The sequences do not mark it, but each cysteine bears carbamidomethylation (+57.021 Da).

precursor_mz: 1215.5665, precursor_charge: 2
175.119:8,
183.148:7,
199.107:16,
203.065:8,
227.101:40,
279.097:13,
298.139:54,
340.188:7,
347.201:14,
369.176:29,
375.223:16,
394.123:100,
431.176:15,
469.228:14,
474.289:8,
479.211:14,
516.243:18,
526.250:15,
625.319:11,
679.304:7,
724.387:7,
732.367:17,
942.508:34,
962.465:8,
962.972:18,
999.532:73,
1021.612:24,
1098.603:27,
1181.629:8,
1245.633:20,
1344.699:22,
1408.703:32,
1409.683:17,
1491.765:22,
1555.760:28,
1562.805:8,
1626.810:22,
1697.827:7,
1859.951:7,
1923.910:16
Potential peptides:
1. YDDLPEAAFYM(+15.99)VGPIEEVVEK: 0.90
Bond coverage: 14 of 20
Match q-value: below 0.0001
Precursor neutral mass: 2429.118 Da
Annotation:
y3 +VEK 375.223
y4 +V 474.289
y6 +EE 732.367
y8 +PI 942.508
y9 +G 999.532
y10 +V 1098.603
y11 +M(+15.99) 1245.633
y12 +Y 1408.703
y13 +F 1555.760
y14 +A 1626.810
y15 +A 1697.827
y17 +PE 1923.910
y17²⁺ 962.465
b2 +YD 279.097
b3 +D 394.123
y11-CH4SO 1181.629
y12-CH4SO 1344.699
y13-CH4SO 1491.765
y14-CH4SO 1562.805
PE-CO internal 199.107
PE internal 227.101
PEA internal 298.139
LPE internal 340.188
PEAA internal 369.176
PIEE internal 469.228
PEAAF internal 516.243
PEAAFY internal 679.304

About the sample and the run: The sample originates from Phaeocystis antarctica. The study examines how the Antarctic haptophyte Phaeocystis antarctica responds to a matrix of iron and vitamin B12 conditions, testing whether it requires B12. Cultures were analysed by label-free shotgun proteomics with proteogenomics, which detected a B12-independent methionine synthase fusion protein (MetE-fusion). The protein sample was treated with trypsin for digestion. Measured on Q Exactive.